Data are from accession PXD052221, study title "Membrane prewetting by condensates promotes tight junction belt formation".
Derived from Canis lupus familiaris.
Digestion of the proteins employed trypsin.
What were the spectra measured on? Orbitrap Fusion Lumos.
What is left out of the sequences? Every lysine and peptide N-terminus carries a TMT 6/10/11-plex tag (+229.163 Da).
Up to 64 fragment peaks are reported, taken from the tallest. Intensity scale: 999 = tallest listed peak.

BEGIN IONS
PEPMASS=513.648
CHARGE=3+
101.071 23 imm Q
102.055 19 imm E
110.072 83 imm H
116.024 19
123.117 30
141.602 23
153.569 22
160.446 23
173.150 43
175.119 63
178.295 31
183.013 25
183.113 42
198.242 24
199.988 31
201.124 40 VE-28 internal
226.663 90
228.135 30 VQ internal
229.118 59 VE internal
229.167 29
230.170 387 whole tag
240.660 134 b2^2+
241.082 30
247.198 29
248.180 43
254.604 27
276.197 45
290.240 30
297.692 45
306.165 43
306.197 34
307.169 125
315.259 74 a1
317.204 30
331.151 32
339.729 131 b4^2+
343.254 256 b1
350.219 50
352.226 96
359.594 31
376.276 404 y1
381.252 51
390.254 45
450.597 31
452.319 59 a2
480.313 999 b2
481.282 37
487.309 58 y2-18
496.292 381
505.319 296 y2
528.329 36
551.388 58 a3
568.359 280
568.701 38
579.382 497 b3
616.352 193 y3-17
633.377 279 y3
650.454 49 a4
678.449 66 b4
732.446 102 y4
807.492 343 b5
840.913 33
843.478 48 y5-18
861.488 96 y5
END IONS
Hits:
- IHVVEVQEK	99%
PTMs: only the fixed ones
Monoisotopic mass: 1537.9234 Da
Cleavages seen: 8 of 8
Observed mass: 1537.922 Da